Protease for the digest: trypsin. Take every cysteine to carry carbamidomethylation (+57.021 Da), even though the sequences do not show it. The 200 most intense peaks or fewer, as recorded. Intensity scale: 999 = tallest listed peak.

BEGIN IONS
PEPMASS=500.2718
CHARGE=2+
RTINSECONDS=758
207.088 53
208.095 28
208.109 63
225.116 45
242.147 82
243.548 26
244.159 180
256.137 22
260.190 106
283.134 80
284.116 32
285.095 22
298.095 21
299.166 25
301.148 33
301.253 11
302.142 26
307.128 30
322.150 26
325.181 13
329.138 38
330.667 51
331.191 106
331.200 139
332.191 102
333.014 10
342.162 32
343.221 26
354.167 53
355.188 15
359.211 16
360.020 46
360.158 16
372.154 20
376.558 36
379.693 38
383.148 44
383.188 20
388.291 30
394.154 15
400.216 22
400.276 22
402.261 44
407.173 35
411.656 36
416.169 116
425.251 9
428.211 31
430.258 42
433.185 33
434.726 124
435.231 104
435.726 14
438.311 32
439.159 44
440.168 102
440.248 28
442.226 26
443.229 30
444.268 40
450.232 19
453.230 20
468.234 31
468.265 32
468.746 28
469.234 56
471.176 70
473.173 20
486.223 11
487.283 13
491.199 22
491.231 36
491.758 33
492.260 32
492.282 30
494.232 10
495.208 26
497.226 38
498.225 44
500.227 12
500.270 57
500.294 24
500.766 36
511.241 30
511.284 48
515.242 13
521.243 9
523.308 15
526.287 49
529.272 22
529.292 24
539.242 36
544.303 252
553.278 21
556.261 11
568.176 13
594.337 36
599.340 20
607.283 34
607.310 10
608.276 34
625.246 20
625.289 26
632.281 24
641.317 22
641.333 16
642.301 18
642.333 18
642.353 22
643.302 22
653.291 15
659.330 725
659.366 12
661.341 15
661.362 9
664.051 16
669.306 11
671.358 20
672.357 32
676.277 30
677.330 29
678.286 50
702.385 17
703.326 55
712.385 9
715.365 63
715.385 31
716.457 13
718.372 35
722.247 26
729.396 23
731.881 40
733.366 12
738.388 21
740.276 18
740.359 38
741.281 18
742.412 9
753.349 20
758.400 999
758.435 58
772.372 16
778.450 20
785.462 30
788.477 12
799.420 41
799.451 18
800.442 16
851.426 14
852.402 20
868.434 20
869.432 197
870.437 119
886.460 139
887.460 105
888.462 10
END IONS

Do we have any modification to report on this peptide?
No modifications to list.

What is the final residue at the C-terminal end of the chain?
Lysine, written K.

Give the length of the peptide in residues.
Length: 10 residues.

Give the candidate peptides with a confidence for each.
IQVDGGVSPK 99%

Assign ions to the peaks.
b2 (242.147), y2 (244.159), internal-GGVS (301.148), y3 (331.200), y4 (430.258), y9-H2O++ (434.726), y9-H2O++ iso1 (435.231), y5 (487.283), parent-NH3++ (491.758), parent-NH3++ iso1 (492.260), parent++ (500.270), y6-H2O (526.287), y6 (544.303), y7-H2O (641.317), y7-NH3 (642.301), y7 (659.330), y8 (758.400), y9-H2O (868.434), y9-NH3 (869.432), y9-NH3 iso1 (870.437), y9 (886.460), y9 iso1 (887.460), y9 iso2 (888.462)

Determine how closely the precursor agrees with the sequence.
Referenced to the computed m/z of 500.2771, the error is -10.6 ppm.